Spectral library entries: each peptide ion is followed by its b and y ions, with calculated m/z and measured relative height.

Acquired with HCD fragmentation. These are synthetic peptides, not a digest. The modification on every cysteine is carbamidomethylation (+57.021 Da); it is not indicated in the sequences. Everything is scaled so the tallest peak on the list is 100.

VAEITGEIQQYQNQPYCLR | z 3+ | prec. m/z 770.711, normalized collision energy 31
171.113 38 b2+
175.119 53 y1+
288.203 16 y2+
300.155 73 b3+
354.679 22 y5++
413.239 22 b4+
448.234 14 y3+
514.287 6 b5+
539.759 1 y8++
571.309 7 b6+
611.297 14 y4+
685.320 5 y10++
700.351 20 b7+
708.350 100 y5+
813.435 9 b8+
836.408 12 y6+
941.494 10 b9+
950.451 49 y7+
1070.510 3 y17++
1078.510 19 y8+
1232.616 3 b11+
1241.573 6 y9+
1360.674 1 b12+
1369.632 6 y10+
1497.690 6 y11+
1602.776 1 b14+

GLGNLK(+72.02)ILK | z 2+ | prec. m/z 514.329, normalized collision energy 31
147.113 56 y1+
171.113 100 b2+
228.134 9 b3+
260.197 55 y2+
342.177 10 b4+
343.744 1 y5++
373.281 8 y3+
384.734 1 b7++
400.766 1 y6++
429.276 1 y7++
455.261 5 b5+
485.818 1 y8++
573.397 15 y4+
655.377 1 b6+
686.481 14 y5+
768.461 1 b7+
800.524 5 y6+
857.545 41 y7+

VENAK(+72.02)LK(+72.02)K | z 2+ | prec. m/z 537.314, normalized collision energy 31
147.113 41 y1+
229.118 80 b2+
330.718 2 y4++
343.161 22 b3+
347.229 51 y2+
366.237 4 y5++
414.198 8 b4+
423.258 7 y6++
460.313 38 y3+
464.261 1 b7++
487.779 1 y7++
614.314 3 b5+
660.429 40 y4+
727.398 3 b6+
731.466 35 y5+
845.509 100 y6+
927.515 1 b7+
974.552 35 y7+

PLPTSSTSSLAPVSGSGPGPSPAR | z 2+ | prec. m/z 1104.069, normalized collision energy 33
175.119 5 y1+
211.144 9 b2+
308.197 1 b3+
343.209 3 y3+
409.245 2 b4+
527.294 4 y5+
583.302 3 y13++
583.309 3 b6+
681.368 5 y7+
738.389 7 y8+
771.388 2 b8+
825.421 3 y9+
858.420 2 b9+
882.443 7 y10+
969.475 13 y11+
971.504 2 b10+
999.000 4 y22++
1042.542 2 b11+
1068.543 4 y12+
1165.596 100 y13+
1236.633 49 y14+
1349.717 13 y15+
1436.749 12 y16+
1523.781 14 y17+
1624.829 6 y18+
1711.861 6 y19+
1798.893 5 y20+
1996.993 2 y22+

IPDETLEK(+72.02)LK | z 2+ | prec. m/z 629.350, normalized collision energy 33
147.113 53 y1+
211.144 6 b2+
260.197 8 y2+
326.171 9 b3+
455.214 4 b4+
460.313 15 y3+
556.261 5 b5+
572.808 100 y9++
589.356 16 y4+
702.440 19 y5+
798.388 3 b7+
803.487 28 y6+
932.530 36 y7+
998.504 6 b8+
1047.557 73 y8+
1144.610 42 y9+

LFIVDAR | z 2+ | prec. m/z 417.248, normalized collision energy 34
175.119 25 y1+
246.156 100 y2+
261.160 21 b2+
360.706 6 y6++
361.183 11 y3+
374.244 1 b3+
460.251 22 y4+
573.336 58 y5+
720.404 22 y6+

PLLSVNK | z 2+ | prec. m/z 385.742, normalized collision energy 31
147.113 25 y1+
211.144 61 b2+
261.156 32 y2+
280.674 1 y5++
324.228 16 b3+
360.224 14 y3+
411.260 7 b4+
447.256 30 y4+
510.329 2 b5+
560.340 100 y5+
624.372 1 b6+
673.424 54 y6+

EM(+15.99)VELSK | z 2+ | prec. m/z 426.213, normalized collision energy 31
147.113 71 y1+
234.145 6 y2+
277.085 12 b2+
288.174 8 y5++
347.229 2 y3+
361.691 7 y6++
376.154 5 b3+
476.271 87 y4+
575.340 100 y5+
618.280 2 b5+
722.375 6 y6+

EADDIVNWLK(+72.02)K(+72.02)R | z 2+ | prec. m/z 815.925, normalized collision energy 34
175.119 21 y1+
201.087 8 b2+
316.114 4 b3+
375.235 20 y2+
431.141 25 b4+
544.225 10 b5+
575.351 33 y3+
643.293 3 b6+
688.435 38 y4+
757.336 1 b7+
874.515 39 y5+
943.416 1 b8+
988.557 100 y6+
1087.626 85 y7+
1200.710 12 y8+
1315.737 8 y9+
1430.764 9 y10+

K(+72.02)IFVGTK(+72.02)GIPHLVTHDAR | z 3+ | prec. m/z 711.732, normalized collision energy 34
175.119 19 y1+
181.095 2 y3++
246.156 38 y2+
314.207 29 b2+
361.183 3 y3+
461.276 19 b3+
474.754 5 y8++
498.242 5 y4+
523.281 16 y9++
560.344 3 b4+
599.290 11 y5+
608.333 3 y11++
698.358 11 y6+
708.391 5 y12++
758.915 2 y13++
787.426 17 y14++
811.442 12 y7+
836.960 9 y15++
910.494 19 y16++
948.501 5 y8+
967.036 2 y17++
975.551 7 b8+
1045.554 100 y9+
1158.638 4 y10+
1215.659 17 y11+
1415.775 4 y12+
1573.844 4 y14+

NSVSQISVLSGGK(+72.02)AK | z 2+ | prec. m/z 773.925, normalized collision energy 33
147.113 100 y1+
202.082 96 b2+
218.150 26 y2+
301.151 94 b3+
388.183 13 b4+
475.287 18 y4+
532.309 27 y5+
619.341 39 y6+
732.425 15 y7+
918.525 32 y9+